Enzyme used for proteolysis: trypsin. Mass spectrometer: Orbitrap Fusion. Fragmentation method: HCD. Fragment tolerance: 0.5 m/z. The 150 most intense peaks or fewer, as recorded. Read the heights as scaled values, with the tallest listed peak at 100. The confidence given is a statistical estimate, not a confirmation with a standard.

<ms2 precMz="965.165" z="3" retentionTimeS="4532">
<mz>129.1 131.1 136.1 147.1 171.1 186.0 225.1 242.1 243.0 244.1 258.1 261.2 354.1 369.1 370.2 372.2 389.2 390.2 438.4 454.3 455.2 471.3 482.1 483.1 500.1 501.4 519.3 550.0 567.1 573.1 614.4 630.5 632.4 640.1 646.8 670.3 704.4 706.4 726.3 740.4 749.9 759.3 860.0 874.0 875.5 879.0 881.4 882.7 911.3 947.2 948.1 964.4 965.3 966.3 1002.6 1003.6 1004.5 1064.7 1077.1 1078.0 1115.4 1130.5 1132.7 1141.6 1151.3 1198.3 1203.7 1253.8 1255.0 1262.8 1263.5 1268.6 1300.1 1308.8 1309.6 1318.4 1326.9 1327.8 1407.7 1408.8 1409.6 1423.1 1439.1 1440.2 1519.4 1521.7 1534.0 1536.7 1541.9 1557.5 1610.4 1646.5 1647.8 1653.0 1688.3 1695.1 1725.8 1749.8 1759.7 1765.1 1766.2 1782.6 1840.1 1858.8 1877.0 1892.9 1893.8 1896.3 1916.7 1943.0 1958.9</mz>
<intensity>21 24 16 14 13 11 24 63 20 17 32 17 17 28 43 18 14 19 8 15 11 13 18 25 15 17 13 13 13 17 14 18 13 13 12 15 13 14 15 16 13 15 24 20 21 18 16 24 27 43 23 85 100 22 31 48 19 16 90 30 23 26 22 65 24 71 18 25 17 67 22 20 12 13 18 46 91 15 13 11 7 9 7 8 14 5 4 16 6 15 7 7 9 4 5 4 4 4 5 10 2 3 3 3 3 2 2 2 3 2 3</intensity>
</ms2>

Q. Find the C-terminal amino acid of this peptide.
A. The residue is lysine (K).

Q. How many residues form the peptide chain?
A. Its length is 23 residues.

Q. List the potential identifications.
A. LQQELEFLEVQEEYIKDEQKNLK 95%

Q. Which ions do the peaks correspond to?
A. 147.1: y1 | 630.5: y5 | 759.3: y6 | 1002.6: y8 | 1115.4: y9 | 1407.7: y11 | 704.4: y11 2+ | 1536.7: y12 | 882.7: y14 2+ | 1892.9: y15 | 947.2: y15 2+ | 1003.6: y16 2+ | 1077.1: y17 2+ | 1141.6: y18 2+ | 1198.3: y19 2+ | 1262.8: y20 2+ | 1326.9: y21 2+ | 242.1: b2 | 370.2: b3 | 1130.5: b9 | 129.1: y1-H2O | 1253.8: y20-H2O 2+ | 225.1: b2-NH3 | 482.1: b4-NH3 | 670.3: b11-H2O 2+ | 1308.8: b21-H2O 2+ | 879.0: b21 3+ or y21-H2O 3+ | 1132.7: b18 2+ or y18-H2O 2+ | 136.1: immonium Y | 1408.8: y11 13C

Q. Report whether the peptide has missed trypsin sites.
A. 2, on the C-terminal side of K16 and K20.